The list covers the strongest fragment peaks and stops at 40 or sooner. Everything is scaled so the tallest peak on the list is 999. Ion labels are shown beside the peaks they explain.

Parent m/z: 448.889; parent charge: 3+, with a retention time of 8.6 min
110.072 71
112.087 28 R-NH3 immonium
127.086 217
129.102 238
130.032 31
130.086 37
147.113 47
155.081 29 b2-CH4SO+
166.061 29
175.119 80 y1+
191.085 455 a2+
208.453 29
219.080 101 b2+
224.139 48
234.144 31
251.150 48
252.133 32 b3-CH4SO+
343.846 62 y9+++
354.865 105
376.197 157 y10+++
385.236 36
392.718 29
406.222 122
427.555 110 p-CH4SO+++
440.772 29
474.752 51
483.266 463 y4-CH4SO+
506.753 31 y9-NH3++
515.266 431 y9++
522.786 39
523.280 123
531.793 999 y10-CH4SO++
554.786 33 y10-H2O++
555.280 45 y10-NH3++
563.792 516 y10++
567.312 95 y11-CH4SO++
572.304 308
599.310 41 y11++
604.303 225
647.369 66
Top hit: M(+15.99)APPASRAPQM(+15.99)R (prob. 0.90)
Theoretical neutral mass: 1343.6438 Da
Explained intensity: 65%
Bond coverage: 4 of 11

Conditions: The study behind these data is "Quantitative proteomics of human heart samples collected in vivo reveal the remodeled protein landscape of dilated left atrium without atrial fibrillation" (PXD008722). organism=Homo sapiens. Sample details: material: right atrium biopsy; clinical group: mitral valve regurgitation; fraction: 11. Digestion: trypsin. Instrument: Q Exactive, HCD.